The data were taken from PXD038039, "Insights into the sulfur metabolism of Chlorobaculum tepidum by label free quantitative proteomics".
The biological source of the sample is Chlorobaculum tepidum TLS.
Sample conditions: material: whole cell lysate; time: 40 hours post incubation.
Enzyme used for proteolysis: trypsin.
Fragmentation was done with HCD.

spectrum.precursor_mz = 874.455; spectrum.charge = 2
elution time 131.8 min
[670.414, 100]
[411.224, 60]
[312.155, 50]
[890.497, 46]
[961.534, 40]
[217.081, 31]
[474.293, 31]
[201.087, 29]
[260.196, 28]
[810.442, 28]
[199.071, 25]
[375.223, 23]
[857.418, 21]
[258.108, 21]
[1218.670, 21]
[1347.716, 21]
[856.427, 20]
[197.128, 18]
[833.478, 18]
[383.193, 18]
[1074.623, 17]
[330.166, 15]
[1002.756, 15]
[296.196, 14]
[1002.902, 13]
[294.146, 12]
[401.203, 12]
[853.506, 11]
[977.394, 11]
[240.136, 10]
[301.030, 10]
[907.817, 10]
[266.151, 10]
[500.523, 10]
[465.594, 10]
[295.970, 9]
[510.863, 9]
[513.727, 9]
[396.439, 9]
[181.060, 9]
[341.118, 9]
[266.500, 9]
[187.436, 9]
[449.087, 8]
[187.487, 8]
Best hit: ESIAEGSLAGYPVVDLK [high]
PTMs: none
Bond coverage: 12 of 16
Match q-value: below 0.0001
Species: Chlorobaculum tepidum
Ion assignments: 260.20 [y2], 375.22 [y3], 474.29 [y4], 670.41 [y6], 833.48 [y7], 890.50 [y8], 961.53 [y9], 1074.62 [y10], 1218.67 [y12], 1347.72 [y13], 217.08 [b2], 330.17 [b3], 401.20 [b4], 199.07 [b2-H2O], 312.16 [b3-H2O], 383.19 [b4-H2O], 197.13 [int. PV], 201.09 [int. AE], 258.11 [int. AEG], 296.20 [int. PVV], 411.22 [int. PVVD]